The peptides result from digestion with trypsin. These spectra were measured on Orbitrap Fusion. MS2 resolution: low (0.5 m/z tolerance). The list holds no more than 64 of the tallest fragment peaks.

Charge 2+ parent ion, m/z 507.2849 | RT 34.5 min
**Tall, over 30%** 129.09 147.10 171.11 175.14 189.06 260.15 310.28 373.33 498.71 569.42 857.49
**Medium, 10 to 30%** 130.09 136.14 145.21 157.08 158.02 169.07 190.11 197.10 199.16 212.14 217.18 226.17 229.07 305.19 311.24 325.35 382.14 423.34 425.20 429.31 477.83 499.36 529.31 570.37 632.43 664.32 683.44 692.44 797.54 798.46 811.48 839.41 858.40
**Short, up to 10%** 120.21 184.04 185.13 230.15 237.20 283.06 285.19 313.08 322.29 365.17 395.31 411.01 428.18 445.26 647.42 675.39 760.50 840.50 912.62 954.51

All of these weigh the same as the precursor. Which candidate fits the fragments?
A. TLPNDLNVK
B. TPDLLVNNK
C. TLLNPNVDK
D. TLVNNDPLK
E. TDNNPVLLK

Result: E, TDNNPVLLK. Counting the matched b and y ions gives 3 for A, 4 for B, 2 for C, 4 for D and 10 for E.

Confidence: 0.99
Fragment assignments: 129.09: y1-H2O, 147.10: y1, 189.06: a2, 199.16: b2-H2O, 217.18: b2, 260.15: y2, 285.19: y5^2+, 313.08: b3-H2O, 373.33: y3, 428.18: b4-NH3, 445.26: b4, 498.71: precursor-H2O^2+, 569.42: y5, 570.37: y5 iso1, 683.44: y6, 797.54: y7, 798.46: y7 iso1, 912.62: y8